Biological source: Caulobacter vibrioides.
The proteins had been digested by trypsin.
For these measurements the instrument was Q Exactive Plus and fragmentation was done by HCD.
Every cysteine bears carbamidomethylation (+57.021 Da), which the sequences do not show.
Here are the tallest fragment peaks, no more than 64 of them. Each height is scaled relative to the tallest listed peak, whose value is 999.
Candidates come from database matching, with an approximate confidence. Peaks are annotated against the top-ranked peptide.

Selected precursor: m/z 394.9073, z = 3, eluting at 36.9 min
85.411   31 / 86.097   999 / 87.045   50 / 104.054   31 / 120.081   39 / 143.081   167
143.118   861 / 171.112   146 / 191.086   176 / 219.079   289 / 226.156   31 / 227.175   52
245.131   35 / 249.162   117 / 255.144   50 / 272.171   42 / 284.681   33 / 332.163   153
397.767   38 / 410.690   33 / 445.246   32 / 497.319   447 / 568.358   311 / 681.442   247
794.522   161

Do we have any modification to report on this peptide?
No, none.

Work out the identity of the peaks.
86.097 is immonium L/I | 104.054 is immonium M | 143.118 is a2 | 171.112 is b2 | 191.086 is int SM-CO | 219.079 is int SM | 226.156 is int PK | 227.175 is int LL | 245.131 is int ML | 249.162 is y4^2 | 255.144 is y2-NH3 | 272.171 is y2 | 284.681 is y5^2 | 332.163 is int LSM | 397.767 is y7^2 | 445.246 is int LSML | 497.319 is y4 | 568.358 is y5 | 681.442 is y6 | 794.522 is y7

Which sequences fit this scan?
1) GLSMLLAPKPR: 99%

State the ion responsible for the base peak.
The ion at m/z 86.097 is immonium L/I, corresponding to the immonium ion of leucine or isoleucine.

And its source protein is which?
Acyl-CoA dehydrogenase (CCNA_03184, A0A0H3CAZ0), residues 353 to 363.

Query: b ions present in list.
b2.

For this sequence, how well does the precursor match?
The calculated m/z comes out at 394.9058, for an error of +3.9 ppm.